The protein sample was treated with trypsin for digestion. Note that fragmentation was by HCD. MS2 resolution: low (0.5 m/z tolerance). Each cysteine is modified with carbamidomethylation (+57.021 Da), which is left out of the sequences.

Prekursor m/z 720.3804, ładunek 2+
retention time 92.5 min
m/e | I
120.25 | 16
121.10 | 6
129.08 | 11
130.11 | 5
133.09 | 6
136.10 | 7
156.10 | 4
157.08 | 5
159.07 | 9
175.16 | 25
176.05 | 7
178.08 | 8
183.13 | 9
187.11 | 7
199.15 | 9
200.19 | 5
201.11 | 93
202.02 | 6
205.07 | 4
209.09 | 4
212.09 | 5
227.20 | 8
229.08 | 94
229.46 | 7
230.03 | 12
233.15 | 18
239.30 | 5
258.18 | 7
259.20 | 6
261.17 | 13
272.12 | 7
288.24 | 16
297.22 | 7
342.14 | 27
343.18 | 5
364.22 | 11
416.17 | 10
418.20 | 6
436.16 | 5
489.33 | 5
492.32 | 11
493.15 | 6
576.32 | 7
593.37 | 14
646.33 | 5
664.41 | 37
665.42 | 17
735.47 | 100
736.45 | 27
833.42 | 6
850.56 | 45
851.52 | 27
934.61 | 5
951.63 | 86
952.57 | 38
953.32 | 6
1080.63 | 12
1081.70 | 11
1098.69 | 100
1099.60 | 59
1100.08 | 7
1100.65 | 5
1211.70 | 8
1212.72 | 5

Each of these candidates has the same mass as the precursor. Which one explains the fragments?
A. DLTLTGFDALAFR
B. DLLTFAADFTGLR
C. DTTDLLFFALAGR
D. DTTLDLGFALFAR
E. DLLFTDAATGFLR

The peptide is DLLFTDAATGFLR (E). Ion types: b and y; matched: 4 for A, 8 for B, 3 for C, 2 for D and 13 for E.

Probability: 0.99
Fragment matches: 120.25 Imm-F, 157.08 y1-H2O, 175.16 y1, 201.11 a2, 212.09 b2-NH3, 229.08 b2, 288.24 y2, 342.14 b3, 418.20 y3-NH3, 489.33 b4, 492.32 y4, 576.32 y5-NH3, 593.37 y5, 646.33 y6-H2O, 664.41 y6, 665.42 y6 isotope, 735.47 y7, 736.45 y7 isotope, 833.42 y8-NH3, 850.56 y8, 851.52 y8 isotope, 951.63 y9, 952.57 y9 isotope, 1080.63 y10-H2O, 1098.69 y10, 1099.60 y10 isotope, 1211.70 y11, 1212.72 y11 isotope